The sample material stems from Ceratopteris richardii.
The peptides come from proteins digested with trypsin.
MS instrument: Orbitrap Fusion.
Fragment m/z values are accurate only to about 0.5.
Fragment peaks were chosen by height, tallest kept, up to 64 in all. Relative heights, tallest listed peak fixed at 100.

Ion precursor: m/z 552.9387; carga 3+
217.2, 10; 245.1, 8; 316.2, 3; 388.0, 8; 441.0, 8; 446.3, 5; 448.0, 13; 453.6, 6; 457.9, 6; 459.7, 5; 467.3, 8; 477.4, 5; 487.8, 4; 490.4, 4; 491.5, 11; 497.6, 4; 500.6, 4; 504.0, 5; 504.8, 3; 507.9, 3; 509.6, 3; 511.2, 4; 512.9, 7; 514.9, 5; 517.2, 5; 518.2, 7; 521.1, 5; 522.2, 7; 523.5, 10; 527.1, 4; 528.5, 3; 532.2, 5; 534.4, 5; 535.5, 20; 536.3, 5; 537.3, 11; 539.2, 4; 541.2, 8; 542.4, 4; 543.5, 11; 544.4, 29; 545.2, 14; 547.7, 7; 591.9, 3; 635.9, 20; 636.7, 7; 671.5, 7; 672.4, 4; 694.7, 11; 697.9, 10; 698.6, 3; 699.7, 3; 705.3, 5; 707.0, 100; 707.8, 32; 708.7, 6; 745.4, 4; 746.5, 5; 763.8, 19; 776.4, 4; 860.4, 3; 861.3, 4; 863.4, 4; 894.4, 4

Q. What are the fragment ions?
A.
| m/z | ion |
|---|---|
| 635.9 | y13^2 |
| 671.5 | y14^2 |
| 448.0 | y14^3 |
| 707.0 | y15^2 |
| 763.8 | y16^2 |
| 245.1 | b2 |
| 316.2 | b3 |
| 697.9 | y15-H2O^2 |
| 217.2 | a2 |

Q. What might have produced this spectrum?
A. MIAAGAEHTAAVSENGK (99%)

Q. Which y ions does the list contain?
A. y13, y14, y15 and y16.

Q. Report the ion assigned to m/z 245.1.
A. The identity of the m/z 245.1 peak is b2: the first 2 residues (MI), charge 1+.

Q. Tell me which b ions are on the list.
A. b2 and b3.

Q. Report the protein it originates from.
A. RCC1-like domain-containing protein (KP509_38G035100, A0A8T2Q3J7), residues 172 to 188.